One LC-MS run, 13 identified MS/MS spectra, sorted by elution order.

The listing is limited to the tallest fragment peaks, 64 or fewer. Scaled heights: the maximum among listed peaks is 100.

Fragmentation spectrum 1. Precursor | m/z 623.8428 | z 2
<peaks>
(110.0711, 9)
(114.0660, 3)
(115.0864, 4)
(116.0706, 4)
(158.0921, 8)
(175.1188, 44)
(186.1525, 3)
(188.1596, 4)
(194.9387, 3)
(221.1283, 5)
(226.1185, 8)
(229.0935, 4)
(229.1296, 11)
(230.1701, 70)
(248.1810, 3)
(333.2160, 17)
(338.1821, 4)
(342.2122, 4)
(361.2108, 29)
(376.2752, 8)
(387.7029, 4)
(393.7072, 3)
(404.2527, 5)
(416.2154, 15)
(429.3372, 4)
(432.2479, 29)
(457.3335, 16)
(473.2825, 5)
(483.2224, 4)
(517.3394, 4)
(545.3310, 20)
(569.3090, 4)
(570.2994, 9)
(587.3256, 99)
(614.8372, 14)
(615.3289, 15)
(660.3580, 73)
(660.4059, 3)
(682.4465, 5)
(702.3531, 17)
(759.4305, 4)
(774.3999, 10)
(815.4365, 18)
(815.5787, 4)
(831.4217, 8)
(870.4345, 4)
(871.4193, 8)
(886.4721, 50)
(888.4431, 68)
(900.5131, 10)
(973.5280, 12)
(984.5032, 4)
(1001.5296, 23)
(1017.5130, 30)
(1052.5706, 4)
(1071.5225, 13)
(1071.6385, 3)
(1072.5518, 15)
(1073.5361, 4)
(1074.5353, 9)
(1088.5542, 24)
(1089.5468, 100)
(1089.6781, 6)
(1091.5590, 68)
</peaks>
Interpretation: (tmt)-MALDNGGLAR, 99%
Formula: C49[13C]4H92N15[15N]O16S
Share of listed intensity explained: 62%
Fragment annotation: 587.33 [y6], 660.36 [b4], 230.17 [cleaved tag], 888.44 [b7], 886.47 [y9], 175.12 [y1], 361.21 [b1], 432.25 [b2], 1001.53 [b8], 545.33 [b3], 815.44 [y8], 702.35 [y7], 333.22 [a1], 615.33 [precursor-17^2], 614.84 [precursor-18^2], 973.53 [a8], 229.13 [y2-17], 774.40 [b5], 570.30 [y6-17], 158.09 [y1-17], 831.42 [b6], 871.42 [b7-17], 473.28 [y5], 404.25 [a2], 342.21 [y3-17], 870.43 [b7-18], 517.34 [a3], 229.09 [int NGG], 984.50 [b8-17]

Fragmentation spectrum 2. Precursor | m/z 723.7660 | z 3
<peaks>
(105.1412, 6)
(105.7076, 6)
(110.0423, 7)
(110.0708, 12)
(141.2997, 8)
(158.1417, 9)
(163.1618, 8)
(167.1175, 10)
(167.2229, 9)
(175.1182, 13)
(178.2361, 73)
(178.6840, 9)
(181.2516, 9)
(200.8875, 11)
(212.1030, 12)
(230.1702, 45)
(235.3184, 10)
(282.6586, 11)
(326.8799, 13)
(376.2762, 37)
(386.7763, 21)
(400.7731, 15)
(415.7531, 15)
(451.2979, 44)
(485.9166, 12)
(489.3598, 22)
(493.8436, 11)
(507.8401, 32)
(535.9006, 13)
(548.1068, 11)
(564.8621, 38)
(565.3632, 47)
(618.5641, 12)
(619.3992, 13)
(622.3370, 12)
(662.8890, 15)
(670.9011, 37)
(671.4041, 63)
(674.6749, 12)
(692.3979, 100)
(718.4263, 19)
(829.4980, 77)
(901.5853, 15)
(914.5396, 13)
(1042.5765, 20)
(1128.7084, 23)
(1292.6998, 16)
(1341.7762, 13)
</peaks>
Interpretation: (tmt)-K(tmt)NVTLNPDPNEIK(tmt), 99%
Formula: C88[13C]12H168N21[15N]3O28
Share of listed intensity explained: 41%
Fragment annotation: 829.50 [y5], 565.36 [b6^2 isotope], 230.17 [cleaved tag], 451.30 [b4^2], 564.86 [b6^2], 670.90 [b8^2], 376.28 [y1], 507.84 [b5^2], 1128.71 [b6], 489.36 [y2], 400.77 [b3^2], 901.59 [b4]

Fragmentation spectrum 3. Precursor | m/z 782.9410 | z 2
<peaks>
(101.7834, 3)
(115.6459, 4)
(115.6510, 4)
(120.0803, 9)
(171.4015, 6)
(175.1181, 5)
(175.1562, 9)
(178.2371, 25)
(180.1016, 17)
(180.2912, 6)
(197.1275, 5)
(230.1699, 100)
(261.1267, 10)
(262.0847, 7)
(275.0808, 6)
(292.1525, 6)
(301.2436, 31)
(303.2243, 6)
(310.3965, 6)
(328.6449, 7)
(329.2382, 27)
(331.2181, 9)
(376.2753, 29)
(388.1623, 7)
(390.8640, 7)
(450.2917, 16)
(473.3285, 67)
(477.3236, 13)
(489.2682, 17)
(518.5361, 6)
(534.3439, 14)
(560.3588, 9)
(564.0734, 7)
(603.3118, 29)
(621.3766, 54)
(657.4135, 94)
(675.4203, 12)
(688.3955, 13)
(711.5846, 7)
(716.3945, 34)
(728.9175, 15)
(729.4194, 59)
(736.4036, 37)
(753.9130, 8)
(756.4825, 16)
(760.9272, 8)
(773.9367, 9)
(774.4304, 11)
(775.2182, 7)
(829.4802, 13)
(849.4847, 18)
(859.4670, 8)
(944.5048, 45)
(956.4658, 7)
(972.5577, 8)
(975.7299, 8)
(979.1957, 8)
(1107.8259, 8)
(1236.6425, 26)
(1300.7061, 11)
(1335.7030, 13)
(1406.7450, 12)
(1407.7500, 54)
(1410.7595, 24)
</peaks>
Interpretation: (tmt)-VC(cam)NLIDSGTK(tmt), 99%
Formula: C61[13C]8H119N15[15N]2O21S
Share of listed intensity explained: 45%
Fragment annotation: 230.17 [cleaved tag], 621.38 [y4], 944.50 [b6], 736.40 [y5], 716.39 [b4], 301.24 [a1], 603.31 [b3], 376.28 [y1], 329.24 [b1], 1236.64 [y9], 849.48 [y6], 489.27 [b2], 534.34 [y3], 477.32 [y2], 829.48 [b5], 688.40 [a4], 774.43 [precursor-17^2], 773.94 [precursor-18^2], 388.16 [int C(cam)NL]

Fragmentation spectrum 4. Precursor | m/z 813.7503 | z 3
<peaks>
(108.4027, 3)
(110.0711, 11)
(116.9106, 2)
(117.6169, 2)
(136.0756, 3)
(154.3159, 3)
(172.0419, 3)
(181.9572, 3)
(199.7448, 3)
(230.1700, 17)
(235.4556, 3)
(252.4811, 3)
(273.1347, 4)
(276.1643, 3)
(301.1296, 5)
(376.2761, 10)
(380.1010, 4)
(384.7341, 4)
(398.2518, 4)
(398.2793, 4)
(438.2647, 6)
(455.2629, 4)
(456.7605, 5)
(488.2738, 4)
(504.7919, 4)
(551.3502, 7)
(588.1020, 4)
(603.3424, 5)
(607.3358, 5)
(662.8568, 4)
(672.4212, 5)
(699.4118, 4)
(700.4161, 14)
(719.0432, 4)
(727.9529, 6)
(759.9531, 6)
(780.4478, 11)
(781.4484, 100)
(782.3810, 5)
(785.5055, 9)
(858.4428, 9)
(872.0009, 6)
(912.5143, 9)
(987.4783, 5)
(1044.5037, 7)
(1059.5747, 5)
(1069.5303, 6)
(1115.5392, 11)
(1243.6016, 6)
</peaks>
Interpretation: (tmt)-AHIVFDFHQAADGIQEQQR, 90%
Formula: C105[13C]4H164N31[15N]O32
Share of listed intensity explained: 26%
Fragment annotation: 230.17 [cleaved tag], 110.07 [H immonium], 1115.54 [y10], 858.44 [y7], 912.51 [b6], 1044.50 [y9], 551.35 [b3], 1243.60 [y11], 438.26 [b2], 456.76 [b6^2], 1059.57 [b7], 662.86 [b9^2]

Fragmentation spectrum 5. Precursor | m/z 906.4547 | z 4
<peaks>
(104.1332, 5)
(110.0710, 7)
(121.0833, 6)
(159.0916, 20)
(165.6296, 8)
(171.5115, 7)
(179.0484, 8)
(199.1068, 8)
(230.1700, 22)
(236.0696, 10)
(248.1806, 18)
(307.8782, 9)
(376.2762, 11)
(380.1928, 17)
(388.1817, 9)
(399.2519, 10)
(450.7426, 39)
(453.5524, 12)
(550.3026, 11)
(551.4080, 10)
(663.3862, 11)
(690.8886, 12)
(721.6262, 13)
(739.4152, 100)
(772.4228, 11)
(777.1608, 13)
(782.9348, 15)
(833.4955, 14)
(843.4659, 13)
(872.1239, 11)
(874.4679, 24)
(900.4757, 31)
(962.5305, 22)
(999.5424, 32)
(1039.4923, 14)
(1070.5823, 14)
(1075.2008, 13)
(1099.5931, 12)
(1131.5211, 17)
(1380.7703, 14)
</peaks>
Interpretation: (tmt)-HYELAGVAEGWEEGTEASPPALHEAVTGK(tmt)E, 90%
Formula: C155[13C]8H246N38[15N]2O53
Share of listed intensity explained: 68%
Fragment annotation: 739.42 [y12^2], 450.74 [b6^2], 999.54 [b7], 900.48 [b6], 874.47 [y15-17^2], 230.17 [cleaved tag], 962.53 [y7], 159.09 [W immonium], 380.19 [int LHE], 782.93 [y13^2], 833.50 [y6], 1070.58 [b8], 1380.77 [y11], 843.47 [b5], 690.89 [y11^2], 1099.59 [y8], 550.30 [y8^2], 663.39 [y4], 772.42 [b4], 110.07 [H immonium]

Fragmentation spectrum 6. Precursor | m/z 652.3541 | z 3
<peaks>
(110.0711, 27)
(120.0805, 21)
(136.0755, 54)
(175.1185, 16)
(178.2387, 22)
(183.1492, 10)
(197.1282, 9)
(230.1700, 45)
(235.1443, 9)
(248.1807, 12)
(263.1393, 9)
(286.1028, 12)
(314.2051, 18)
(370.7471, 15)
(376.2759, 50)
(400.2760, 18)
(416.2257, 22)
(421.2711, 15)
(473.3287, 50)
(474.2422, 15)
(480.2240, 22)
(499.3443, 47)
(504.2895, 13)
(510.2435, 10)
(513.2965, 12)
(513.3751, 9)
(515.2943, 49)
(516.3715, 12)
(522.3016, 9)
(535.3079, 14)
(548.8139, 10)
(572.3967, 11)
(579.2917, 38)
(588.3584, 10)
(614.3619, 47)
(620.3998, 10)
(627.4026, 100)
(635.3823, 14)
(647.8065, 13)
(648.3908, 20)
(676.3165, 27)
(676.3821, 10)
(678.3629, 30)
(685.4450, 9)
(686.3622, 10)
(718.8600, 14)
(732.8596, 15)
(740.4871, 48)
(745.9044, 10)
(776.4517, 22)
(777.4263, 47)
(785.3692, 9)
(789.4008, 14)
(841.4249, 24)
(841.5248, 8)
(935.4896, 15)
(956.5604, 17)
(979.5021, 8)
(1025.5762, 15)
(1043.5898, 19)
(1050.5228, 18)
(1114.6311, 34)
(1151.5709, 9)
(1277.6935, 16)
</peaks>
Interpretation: (tmt)-IGVQLTDSAYVVASM(ox)R, 99%
Formula: C82[13C]4H144N21[15N]O27S
Share of listed intensity explained: 55%
Fragment annotation: 627.40 [b4], 136.08 [Y immonium], 515.29 [y5-64], 740.49 [b5], 777.43 [y7-64], 499.34 [b3], 614.36 [y6-64], 230.17 [cleaved tag], 579.29 [y5], 1114.63 [b9], 678.36 [y6], 841.42 [y7], 416.23 [y4-64], 480.22 [y4], 1043.59 [b8], 1050.52 [y10-64], 400.28 [b2], 956.56 [b7], 1277.69 [b10], 175.12 [y1], 935.49 [y9-64], 1025.58 [b8-18], 1151.57 [y11-64]

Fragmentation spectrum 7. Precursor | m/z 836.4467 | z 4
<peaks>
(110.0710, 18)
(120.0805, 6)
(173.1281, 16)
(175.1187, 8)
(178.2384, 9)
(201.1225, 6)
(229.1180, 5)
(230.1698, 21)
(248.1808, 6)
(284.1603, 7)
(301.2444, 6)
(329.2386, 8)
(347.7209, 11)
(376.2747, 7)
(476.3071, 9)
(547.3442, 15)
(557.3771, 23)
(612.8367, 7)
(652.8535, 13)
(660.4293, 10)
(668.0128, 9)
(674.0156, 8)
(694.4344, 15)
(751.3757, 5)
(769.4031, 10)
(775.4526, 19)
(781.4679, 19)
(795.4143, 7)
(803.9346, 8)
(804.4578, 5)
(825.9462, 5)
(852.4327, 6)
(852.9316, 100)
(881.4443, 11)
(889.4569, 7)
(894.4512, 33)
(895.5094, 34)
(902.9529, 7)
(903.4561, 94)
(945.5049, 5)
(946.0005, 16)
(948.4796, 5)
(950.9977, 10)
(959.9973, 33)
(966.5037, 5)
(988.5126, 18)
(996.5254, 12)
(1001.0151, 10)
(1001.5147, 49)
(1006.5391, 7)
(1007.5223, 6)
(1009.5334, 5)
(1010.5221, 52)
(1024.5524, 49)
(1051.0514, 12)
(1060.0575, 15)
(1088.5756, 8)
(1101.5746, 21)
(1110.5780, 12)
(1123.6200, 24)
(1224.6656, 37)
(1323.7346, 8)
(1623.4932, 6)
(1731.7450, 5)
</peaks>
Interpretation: (tmt)-VFALDQNMRPSTDTLTVTVENSHGLLVR, 99%
Formula: C142[13C]4H241N40[15N]O46S
Share of listed intensity explained: 81%
Fragment annotation: 852.93 [b13^2], 903.46 [b14^2], 1010.52 [b16^2], 1001.51 [b16-18^2], 1024.55 [y9], 1224.67 [y11], 895.51 [y8], 894.45 [b14-18^2], 960.00 [b15^2], 1123.62 [y10], 557.38 [y5], 230.17 [cleaved tag], 1101.57 [b18-18^2], 775.45 [b5], 781.47 [y7], 110.07 [H immonium], 173.13 [int TV-28], 1060.06 [b17^2], 547.34 [b3], 694.43 [y6], 652.85 [b9^2], 1110.58 [b18^2], 1051.05 [b17-18^2], 347.72 [y6^2], 660.43 [b4], 951.00 [b15-18^2], 476.31 [b2], 1323.73 [y12], 175.12 [y1], 329.24 [b1], 1006.54 [y9-18], 612.84 [y11^2], 795.41 [b12^2], 301.24 [a1], 1007.52 [y9-17], 120.08 [F immonium], 201.12 [int TV], 948.48 [b24^3], 229.12 [int LD]

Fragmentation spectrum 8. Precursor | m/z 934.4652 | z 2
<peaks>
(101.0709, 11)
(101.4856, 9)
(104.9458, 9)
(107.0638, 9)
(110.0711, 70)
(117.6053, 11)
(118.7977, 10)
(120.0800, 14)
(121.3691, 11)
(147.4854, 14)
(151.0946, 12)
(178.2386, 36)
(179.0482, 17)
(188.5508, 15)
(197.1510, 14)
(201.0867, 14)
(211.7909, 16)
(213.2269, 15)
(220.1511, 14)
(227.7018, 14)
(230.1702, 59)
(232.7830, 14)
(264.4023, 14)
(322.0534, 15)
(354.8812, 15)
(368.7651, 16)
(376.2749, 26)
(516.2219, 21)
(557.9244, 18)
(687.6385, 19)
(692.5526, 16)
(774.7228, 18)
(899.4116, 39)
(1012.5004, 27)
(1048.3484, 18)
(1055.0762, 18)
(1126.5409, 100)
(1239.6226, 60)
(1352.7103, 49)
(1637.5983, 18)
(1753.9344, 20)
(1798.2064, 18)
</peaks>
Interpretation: (tmt)-AC(cam)YSSTLNLLHSLC(cam), 90%
Formula: C77[13C]4H131N20[15N]O25S2
Share of listed intensity explained: 46%
Fragment annotation: 1126.54 [b8], 110.07 [H immonium], 1239.62 [b9], 230.17 [cleaved tag], 1352.71 [b10], 899.41 [b6], 1012.50 [b7], 516.22 [y4], 179.05 [y1]

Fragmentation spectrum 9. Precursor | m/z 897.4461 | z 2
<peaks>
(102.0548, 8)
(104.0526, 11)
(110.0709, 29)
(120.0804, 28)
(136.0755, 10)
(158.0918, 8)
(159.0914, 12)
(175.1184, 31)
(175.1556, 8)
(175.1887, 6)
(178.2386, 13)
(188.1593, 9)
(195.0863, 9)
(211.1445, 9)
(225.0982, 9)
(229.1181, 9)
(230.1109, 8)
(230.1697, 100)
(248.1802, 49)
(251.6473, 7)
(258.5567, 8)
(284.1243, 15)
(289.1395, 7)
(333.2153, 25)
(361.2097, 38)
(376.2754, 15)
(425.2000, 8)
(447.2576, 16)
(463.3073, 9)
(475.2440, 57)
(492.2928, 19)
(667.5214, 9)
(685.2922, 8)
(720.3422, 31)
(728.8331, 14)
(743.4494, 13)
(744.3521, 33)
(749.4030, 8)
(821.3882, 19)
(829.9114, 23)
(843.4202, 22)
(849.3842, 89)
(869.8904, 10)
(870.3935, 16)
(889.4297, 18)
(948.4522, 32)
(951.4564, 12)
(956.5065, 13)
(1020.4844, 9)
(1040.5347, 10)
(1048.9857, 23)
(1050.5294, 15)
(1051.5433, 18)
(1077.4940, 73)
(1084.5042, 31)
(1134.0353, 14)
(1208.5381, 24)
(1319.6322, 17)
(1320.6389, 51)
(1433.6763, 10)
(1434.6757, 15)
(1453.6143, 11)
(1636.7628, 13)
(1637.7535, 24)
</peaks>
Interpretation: (tmt)-MNPGDVITFDNWR, 99%
Formula: C77[13C]4H121N20[15N]O23S
Share of listed intensity explained: 36%
Fragment annotation: 230.17 [cleaved tag], 475.24 [y3], 361.21 [b1], 744.35 [b5], 175.12 [y1], 120.08 [F immonium], 333.22 [a1], 843.42 [b6], 1319.63 [b10], 447.26 [a2], 1434.68 [b11 isotope], 1050.53 [y8], 956.51 [b7], 951.46 [y7], 159.09 [W immonium], 104.05 [M immonium], 1433.68 [b11], 1040.53 [b8-17], 158.09 [y1-17]

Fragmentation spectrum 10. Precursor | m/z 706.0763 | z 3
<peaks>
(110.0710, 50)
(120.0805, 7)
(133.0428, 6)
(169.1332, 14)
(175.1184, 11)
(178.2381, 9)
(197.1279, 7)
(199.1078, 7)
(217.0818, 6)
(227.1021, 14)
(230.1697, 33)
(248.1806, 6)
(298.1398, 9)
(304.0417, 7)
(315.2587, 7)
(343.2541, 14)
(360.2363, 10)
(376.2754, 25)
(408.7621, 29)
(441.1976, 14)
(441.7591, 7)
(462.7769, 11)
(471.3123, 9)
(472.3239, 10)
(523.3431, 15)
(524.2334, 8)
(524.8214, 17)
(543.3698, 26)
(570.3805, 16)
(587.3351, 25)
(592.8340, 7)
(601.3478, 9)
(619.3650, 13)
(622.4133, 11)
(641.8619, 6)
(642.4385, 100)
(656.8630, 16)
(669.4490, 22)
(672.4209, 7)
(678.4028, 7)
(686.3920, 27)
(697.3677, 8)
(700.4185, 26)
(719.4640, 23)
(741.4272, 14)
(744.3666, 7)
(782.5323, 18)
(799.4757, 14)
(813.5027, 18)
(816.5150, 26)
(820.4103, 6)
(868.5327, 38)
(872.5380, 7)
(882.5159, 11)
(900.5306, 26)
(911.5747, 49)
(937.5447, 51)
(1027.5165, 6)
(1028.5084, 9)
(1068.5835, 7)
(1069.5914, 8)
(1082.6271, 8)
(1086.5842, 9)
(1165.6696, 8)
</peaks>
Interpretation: (tmt)-LQVVLEHMPVGPDAILR, 99%
Formula: C93[13C]4H163N24[15N]O25S
Share of listed intensity explained: 32%
Fragment annotation: 937.54 [y9], 110.07 [H immonium], 911.57 [b6], 230.17 [cleaved tag], 669.45 [b4], 782.53 [b5], 524.82 [b7^2], 570.38 [b3], 741.43 [y7], 343.25 [b1], 175.12 [y1], 472.32 [y4], 471.31 [b2], 1069.59 [y10 isotope], 1068.58 [y10], 315.26 [a1]

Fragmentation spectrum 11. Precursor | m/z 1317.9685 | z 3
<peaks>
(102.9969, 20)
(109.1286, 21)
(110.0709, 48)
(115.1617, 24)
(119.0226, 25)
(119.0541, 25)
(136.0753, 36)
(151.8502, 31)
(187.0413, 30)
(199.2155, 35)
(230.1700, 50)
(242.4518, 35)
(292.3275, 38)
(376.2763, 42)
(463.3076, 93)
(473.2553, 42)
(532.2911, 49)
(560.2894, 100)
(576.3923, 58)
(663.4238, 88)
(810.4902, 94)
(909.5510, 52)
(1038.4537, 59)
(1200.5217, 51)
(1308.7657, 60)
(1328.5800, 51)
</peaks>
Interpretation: (tmt)-DQSPC(cam)YGYQWVSAENEEAYHTANLVFSLSK(tmt), 90%
Formula: C171[13C]8H261N41[15N]2O56S
Share of listed intensity explained: 73%
Fragment annotation: 560.29 [b3], 810.49 [y5], 463.31 [y2], 663.42 [y4], 1308.77 [y10], 576.39 [y3], 909.55 [y6], 1200.52 [b8], 1328.58 [b9], 230.17 [cleaved tag], 532.29 [a3], 110.07 [H immonium], 376.28 [y1], 473.26 [b2], 136.08 [Y immonium]

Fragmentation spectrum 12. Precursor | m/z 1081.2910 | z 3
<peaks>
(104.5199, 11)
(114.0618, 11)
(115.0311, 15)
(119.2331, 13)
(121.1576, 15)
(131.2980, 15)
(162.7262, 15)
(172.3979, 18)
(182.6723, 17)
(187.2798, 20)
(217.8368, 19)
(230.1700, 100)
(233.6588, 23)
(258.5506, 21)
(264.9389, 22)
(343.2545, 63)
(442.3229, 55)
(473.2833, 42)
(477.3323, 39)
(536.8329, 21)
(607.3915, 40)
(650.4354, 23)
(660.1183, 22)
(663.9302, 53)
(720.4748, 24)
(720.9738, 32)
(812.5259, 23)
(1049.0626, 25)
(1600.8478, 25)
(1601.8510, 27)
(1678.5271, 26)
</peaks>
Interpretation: (tmt)-IVPGK(tmt)PYILTTPGFLDEIQLDVQAR, 90%
Formula: C145[13C]8H247N33[15N]2O41
Share of listed intensity explained: 57%
Fragment annotation: 230.17 [cleaved tag], 343.25 [b1], 442.32 [b2], 663.93 [b8^2], 473.28 [y4], 607.39 [b7^2], 477.33 [b5^2], 720.97 [b9^2 isotope], 1601.85 [y14 isotope], 1600.85 [y14], 720.47 [b9^2]

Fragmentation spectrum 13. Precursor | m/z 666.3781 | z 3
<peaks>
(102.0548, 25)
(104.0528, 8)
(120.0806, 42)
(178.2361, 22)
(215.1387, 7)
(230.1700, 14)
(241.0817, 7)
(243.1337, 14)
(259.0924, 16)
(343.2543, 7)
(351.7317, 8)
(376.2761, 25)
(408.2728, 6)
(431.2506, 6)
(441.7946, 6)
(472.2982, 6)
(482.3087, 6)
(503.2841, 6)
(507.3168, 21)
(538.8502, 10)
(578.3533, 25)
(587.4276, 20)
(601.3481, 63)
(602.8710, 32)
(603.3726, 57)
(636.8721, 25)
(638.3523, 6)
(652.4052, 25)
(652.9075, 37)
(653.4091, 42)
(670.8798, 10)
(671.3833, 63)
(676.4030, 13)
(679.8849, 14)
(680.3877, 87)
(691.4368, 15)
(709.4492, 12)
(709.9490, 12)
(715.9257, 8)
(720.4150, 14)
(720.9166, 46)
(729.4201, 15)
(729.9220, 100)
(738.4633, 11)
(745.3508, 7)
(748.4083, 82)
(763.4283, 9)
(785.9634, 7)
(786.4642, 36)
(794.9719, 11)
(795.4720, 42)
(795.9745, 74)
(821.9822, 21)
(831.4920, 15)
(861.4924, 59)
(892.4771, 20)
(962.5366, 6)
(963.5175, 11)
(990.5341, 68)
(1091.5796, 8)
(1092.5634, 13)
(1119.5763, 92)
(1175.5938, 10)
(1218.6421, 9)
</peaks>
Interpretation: (tmt)-FWLSEAETLLAMK(tmt), 90%
Formula: C88[13C]8H151N17[15N]2O24S
Share of listed intensity explained: 16%
Fragment annotation: 120.08 [F immonium], 578.35 [y3], 376.28 [y1], 102.05 [E immonium], 507.32 [y2], 892.48 [b5], 691.44 [y4], 230.17 [cleaved tag], 676.40 [b3], 1092.56 [b7], 963.52 [b6], 1175.59 [b8-18], 763.43 [b4], 104.05 [M immonium]

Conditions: The origin of the sample is Felis catus. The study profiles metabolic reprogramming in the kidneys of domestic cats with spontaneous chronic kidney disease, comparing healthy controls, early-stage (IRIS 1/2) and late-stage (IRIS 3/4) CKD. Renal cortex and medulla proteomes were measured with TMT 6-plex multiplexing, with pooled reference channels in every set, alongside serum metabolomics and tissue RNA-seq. The sample: material: kidney medulla. Protein cleavage by trypsin. Instrument used: Orbitrap Fusion Lumos.